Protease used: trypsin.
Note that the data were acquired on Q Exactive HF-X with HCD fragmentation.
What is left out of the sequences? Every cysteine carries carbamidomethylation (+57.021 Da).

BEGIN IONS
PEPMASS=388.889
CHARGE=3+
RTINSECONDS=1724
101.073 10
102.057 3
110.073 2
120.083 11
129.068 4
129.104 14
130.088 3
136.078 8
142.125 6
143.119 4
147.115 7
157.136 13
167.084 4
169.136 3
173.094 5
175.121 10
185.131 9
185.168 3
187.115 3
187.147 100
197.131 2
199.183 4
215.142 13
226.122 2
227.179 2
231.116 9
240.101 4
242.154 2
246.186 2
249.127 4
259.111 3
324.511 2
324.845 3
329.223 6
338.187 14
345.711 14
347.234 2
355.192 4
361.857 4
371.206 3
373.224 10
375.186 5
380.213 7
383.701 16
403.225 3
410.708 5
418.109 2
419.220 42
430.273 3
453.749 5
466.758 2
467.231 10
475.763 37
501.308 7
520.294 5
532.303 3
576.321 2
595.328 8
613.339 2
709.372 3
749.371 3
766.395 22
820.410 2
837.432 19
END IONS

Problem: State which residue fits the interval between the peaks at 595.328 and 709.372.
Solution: Peak-to-peak difference 114.044; matches asparagine (N), residue mass 114.043.

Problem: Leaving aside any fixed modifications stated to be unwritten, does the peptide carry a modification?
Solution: The answer is no.

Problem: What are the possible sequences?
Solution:
* TIIAGNKEYR | 0.99

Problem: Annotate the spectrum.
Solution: 101.073 [int. AG-CO], 102.057 [imm. E], 129.068 [int. AG], 136.078 [imm. Y], 157.136 [int. IA-CO], 175.121 [y1], 185.131 [int. IA], 187.147 [a2], 197.131 [b2-H2O], 199.183 [int. II-CO], 215.142 [b2], 227.179 [int. II], 242.154 [int. IAG], 338.187 [y2], 355.192 [y5 2+], 371.206 [int. AGNK], 375.186 [y6-NH3 2+], 383.701 [y6 2+], 410.708 [y7-NH3 2+], 419.220 [y7 2+], 466.758 [y8-H2O 2+], 467.231 [y3], 475.763 [y8 2+], 532.303 [y9 2+], 595.328 [y4], 709.372 [y5], 749.371 [y6-NH3], 766.395 [y6], 820.410 [y7-NH3], 837.432 [y7]

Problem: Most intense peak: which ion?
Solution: Ion: a2. m/z: 187.147. Corresponds to the first 2 residues (TI), charge 1+, minus CO.

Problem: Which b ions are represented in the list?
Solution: b2.

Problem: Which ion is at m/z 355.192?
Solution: m/z 355.192: y5 2+, the last 5 residues (NKEYR), charge 2+.